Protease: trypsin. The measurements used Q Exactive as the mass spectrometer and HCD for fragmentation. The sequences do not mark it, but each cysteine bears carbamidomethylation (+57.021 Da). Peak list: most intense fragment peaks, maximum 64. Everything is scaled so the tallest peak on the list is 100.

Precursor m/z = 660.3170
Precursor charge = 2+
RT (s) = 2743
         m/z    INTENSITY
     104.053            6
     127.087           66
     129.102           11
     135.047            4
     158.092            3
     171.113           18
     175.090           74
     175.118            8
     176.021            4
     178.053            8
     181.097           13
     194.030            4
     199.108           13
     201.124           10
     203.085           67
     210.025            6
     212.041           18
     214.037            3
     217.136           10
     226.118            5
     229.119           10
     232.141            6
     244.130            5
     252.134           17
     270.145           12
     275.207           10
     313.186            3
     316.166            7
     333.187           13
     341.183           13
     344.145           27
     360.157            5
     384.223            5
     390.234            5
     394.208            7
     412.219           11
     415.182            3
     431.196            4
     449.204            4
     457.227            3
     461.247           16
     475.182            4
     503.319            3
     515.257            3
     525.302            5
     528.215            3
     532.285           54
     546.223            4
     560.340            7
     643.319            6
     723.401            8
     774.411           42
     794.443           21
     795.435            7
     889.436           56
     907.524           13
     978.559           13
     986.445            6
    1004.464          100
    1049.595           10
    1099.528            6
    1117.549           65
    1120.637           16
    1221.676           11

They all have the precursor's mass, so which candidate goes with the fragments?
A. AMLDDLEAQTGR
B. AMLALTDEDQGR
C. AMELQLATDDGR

A (AMLDDLEAQTGR). b and y ions matched: 13 for A, 7 for B and 4 for C.

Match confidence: almost certain, 99%
Annotation: M immonium (104.053), y1-17 (158.092), a2 (175.090), y1 (175.118), int(LD-28) (201.124), b2 (203.085), int(LD) (229.119), y2 (232.141), b3 (316.166), y3 (333.187), int(LDD) (344.145), int(MLD) (360.157), b4 (431.196), int(LDDL) (457.227), y4 (461.247), int(MLDD) (475.182), y5-17 (515.257), b5-18 (528.215), y5 (532.285), b5 (546.223), y6-18 (643.319), y7 (774.411), y8 (889.436), y9-18 (986.445), y9 (1004.464), y10-18 (1099.528), y10 (1117.549)